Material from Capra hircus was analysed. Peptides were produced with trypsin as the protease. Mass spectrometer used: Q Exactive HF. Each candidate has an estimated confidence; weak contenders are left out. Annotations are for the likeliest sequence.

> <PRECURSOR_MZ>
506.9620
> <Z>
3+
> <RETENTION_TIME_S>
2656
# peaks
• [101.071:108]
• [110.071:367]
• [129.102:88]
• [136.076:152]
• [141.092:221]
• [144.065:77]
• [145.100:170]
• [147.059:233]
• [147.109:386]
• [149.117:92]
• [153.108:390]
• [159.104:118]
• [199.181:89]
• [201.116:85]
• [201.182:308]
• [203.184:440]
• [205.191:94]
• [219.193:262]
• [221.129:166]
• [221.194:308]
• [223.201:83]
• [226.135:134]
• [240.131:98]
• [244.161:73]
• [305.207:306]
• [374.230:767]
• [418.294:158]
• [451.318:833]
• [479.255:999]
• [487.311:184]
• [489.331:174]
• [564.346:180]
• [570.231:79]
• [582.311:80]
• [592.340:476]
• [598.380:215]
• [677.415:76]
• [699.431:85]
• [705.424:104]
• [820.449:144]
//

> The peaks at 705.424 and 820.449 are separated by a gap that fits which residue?
The distance between the peaks is 115.025, which fits the residue mass of aspartate (D), 115.027.

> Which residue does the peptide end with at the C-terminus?
K = lysine.

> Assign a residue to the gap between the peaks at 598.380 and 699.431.
The distance between the peaks is 101.051, which fits the residue mass of threonine (T), 101.048.

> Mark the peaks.
451.32 y1+
598.38 y2+
699.43 y3+
479.26 b1+
592.34 b2+
705.42 b3+
820.45 b4+
564.35 a2+

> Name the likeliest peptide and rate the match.
1. (itraq8)-C(pam)LLDTFK(itraq8): 0.90

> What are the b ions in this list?
b1, b2, b3 and b4.

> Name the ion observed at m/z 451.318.
The annotation at m/z 451.318 is y1+, which stands for the last residue (K), charge 1+.

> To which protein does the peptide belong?
PPM-type phosphatase domain-containing protein (A0A8C2XV42), residues 172 to 178 (other genes whose proteins hold it: 4).

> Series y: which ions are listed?
y1, y2 and y3.